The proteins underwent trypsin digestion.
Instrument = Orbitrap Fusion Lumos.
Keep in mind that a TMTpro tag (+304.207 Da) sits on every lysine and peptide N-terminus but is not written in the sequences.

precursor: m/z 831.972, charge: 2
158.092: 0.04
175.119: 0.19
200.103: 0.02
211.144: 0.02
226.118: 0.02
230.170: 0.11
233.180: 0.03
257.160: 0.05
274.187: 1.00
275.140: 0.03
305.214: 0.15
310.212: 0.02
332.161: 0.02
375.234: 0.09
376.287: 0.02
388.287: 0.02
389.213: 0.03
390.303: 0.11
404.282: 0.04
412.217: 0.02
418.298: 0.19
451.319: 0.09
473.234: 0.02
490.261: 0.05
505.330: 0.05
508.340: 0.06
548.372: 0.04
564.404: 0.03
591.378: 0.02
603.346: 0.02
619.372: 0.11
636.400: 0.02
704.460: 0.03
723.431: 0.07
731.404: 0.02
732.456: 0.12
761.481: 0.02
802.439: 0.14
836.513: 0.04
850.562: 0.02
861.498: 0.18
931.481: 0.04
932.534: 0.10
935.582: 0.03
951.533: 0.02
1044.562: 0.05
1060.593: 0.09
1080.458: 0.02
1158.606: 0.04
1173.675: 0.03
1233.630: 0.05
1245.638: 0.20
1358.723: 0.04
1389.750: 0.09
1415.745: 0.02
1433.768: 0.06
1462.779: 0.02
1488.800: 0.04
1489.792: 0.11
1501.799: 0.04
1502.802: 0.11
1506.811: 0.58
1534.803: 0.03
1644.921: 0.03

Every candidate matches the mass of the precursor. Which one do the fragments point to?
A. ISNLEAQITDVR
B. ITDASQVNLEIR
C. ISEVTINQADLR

The answer is A, ISNLEAQITDVR. Looking at matched b and y ions, we get 20 for A, 4 for B and 6 for C.

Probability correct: 0.99
Peak assignments: y1-NH3 = 158.092 | y1 = 175.119 | int(AQ) = 200.103 | y2-NH3 = 257.160 | y2 = 274.187 | whole tag = 305.214 | y3 = 389.213 | a1 = 390.303 | b1 = 418.298 | y4-NH3 = 473.234 | y4 = 490.261 | b2 = 505.330 | a3 = 591.378 | y5 = 603.346 | b3 = 619.372 | a4 = 704.460 | y6 = 731.404 | b4 = 732.456 | y7 = 802.439 | b5 = 861.498 | y8 = 931.481 | b6 = 932.534 | y9 = 1044.562 | b7 = 1060.593 | y10 = 1158.606 | b8 = 1173.675 | y11 = 1245.638 | b10 = 1389.750